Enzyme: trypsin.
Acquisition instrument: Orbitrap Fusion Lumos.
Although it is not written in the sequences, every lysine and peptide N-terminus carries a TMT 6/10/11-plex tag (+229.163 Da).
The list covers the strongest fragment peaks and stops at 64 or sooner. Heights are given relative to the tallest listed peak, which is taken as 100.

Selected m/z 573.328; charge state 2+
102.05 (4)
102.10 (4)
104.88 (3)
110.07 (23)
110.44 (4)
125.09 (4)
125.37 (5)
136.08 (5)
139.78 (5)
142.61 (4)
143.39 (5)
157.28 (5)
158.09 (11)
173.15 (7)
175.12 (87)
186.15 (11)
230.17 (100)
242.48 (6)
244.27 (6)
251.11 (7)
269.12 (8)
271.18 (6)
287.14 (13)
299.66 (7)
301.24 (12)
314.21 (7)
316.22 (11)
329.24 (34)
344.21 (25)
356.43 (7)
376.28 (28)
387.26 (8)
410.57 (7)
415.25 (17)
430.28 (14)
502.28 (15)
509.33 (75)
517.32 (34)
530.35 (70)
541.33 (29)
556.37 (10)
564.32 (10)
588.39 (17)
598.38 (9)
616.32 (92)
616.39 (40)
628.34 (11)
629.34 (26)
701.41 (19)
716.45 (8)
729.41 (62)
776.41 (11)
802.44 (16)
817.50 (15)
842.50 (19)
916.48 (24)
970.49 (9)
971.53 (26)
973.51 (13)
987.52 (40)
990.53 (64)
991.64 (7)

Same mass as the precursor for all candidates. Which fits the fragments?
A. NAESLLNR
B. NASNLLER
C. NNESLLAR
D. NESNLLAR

NASNLLER, choice B.

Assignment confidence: 98%
Explained peaks: 102.05: imm. E, 158.09: y1-NH3, 175.12: y1, 230.17: whole tag, 287.14: y2-NH3, 316.22: a1, 344.21: b1, 387.26: a2, 415.25: b2, 502.28: b3, 564.32: parent-H2O^2, 616.32: b4, 701.41: a5, 729.41: b5, 802.44: y7, 842.50: b6, 971.53: b7